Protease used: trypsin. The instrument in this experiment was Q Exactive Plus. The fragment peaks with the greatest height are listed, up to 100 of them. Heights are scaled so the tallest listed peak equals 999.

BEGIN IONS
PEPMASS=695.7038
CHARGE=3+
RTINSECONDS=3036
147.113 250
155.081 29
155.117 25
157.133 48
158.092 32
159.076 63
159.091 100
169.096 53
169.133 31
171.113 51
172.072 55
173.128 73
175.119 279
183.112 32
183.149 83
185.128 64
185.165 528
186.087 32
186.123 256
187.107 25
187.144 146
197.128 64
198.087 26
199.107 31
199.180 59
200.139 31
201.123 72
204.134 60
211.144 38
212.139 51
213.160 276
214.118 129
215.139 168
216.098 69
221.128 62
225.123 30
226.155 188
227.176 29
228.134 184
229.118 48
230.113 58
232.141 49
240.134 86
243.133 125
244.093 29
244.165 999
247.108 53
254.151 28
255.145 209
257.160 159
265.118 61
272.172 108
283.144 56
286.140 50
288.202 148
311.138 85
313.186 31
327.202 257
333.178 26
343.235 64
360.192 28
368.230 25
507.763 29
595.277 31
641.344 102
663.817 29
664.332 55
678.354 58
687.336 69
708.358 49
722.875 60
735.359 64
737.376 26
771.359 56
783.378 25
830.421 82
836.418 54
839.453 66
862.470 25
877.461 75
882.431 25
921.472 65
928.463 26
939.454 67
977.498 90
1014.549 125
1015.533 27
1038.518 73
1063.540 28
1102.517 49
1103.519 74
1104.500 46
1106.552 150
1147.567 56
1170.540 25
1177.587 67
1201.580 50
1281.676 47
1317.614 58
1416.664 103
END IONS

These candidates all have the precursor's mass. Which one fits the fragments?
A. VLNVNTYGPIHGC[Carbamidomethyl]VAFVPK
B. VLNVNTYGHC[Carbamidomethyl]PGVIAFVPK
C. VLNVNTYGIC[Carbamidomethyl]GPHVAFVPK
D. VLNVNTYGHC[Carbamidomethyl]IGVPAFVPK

A; VLNVNTYGPIHGC[Carbamidomethyl]VAFVPK. Match counts for b and y ions: 12 for A, 10 for B, 10 for C and 10 for D.

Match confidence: 0.99
Interpreted peaks: y1 (147.113); y2 (244.165); y3 (343.235); y8 (877.461); y9++ (507.763); y12 (1281.676); y12++ (641.344); y13++ (722.875); y15++ (830.421); b2 (213.160); b3 (327.202); b17++ (921.472); y2-H2O (226.155); y17-NH3++ (928.463); a2 (185.165)